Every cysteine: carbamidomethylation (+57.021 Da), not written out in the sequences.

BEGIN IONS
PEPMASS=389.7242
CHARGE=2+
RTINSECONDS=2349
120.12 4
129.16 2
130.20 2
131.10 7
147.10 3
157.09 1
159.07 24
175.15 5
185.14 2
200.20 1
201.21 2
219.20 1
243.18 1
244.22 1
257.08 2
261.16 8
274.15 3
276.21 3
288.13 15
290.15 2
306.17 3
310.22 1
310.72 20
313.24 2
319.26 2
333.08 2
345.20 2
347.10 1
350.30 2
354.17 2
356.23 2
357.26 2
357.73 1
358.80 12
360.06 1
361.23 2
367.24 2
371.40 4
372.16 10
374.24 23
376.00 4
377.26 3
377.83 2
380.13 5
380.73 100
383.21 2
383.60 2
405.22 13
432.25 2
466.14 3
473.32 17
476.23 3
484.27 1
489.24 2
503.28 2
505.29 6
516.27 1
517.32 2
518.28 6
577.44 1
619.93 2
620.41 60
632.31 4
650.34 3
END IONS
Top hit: GTFVINK, 99%
PTMs: none | Chemical formula: C36H59N9O10 | Theoretical neutral mass: 777.4385 Da | Precursor error: -6.0 ppm | Matched intensity: 73% | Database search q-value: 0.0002 | Protein: ferroxidase (AB1Y20_013345, A0AB34INZ2) | Species: Prymnesium parvum
Annotation: 380.73 precursor-H2O^2; 620.41 y5; 159.07 b2; 374.24 y3; 310.72 y5^2; 473.32 y4; 288.13 b3-H2O; 405.22 b4; 261.16 y2; 131.10 a2; 518.28 b5; 120.12 imm. F; 632.31 b6; 377.26 a4; 147.10 y1; 306.17 b3; 357.26 y3-NH3; 361.23 y6^2

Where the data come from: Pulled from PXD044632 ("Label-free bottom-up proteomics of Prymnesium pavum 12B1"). Biological source: Prymnesium parvum. Sample details: strain: 12B1; material: lyophilized cell pellet; extract: tryptic peptides (urea/SDS lysate). The sample was digested using trypsin. These are CID spectra acquired on Orbitrap Fusion. Fragment m/z values are accurate only to about 0.5.